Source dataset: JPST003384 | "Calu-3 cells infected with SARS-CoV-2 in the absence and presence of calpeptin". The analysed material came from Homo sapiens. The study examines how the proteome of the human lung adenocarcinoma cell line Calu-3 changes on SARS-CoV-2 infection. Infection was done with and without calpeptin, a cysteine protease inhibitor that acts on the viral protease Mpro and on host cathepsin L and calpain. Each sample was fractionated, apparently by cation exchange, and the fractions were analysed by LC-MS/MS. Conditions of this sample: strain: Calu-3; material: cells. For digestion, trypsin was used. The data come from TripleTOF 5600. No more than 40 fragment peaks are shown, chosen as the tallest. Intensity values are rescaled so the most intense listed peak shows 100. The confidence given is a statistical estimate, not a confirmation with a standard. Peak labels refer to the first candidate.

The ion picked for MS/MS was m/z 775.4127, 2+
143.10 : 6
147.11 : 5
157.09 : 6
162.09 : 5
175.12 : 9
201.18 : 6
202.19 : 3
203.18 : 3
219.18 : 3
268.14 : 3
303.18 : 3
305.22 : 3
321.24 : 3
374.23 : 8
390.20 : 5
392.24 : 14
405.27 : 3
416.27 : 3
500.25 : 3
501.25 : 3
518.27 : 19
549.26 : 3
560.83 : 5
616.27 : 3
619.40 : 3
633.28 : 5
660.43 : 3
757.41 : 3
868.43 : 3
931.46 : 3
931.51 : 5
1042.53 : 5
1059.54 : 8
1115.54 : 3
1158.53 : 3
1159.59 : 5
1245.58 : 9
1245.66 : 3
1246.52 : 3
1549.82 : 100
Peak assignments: {"175.12": "y1 +R", "303.18": "y2 +Q", "518.27": "y4 +QS", "633.28": "y5 +D", "931.46": "y8 +ANL", "392.24": "b1 +[iTRAQ8plex]-S", "501.25": "y4-NH3", "616.27": "y5-NH3", "1549.82": "precursor"}
Peptide candidates:
* [iTRAQ8plex]-SVQANLDQSQR (prob. 99%)
Calculated mass: 1548.8163 Da; Mass error: -3.5 ppm; Explained intensity: 55%; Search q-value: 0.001; Observed mass: 1548.811 Da